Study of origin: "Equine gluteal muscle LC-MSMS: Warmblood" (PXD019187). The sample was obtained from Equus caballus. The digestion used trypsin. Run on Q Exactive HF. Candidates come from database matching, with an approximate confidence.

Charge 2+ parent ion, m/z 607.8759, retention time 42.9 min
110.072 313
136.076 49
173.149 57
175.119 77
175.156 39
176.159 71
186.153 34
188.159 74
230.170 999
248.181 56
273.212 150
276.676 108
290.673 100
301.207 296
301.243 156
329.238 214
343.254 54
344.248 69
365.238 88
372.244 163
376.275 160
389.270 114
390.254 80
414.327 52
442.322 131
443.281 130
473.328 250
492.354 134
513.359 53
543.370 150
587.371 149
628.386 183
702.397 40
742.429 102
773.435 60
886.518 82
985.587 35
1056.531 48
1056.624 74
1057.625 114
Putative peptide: [TMT6plex]-VLADNPK[TMT6plex], near certain, 99%
Elemental formula: C49[13C]8H97N11[15N]2O15
Calculated monoisotopic mass: 1213.7436 Da
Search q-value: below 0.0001
Precursor neutral mass: 1213.737 Da
Annotated peaks:
mz,ion
230.170,tag ion
473.328,y2
329.238,b1
628.386,b4
376.275,y1
301.243,a1
587.371,y3
442.322,b2
742.429,b5
886.518,y6
773.435,y5
513.359,b3
414.327,a2
702.397,y4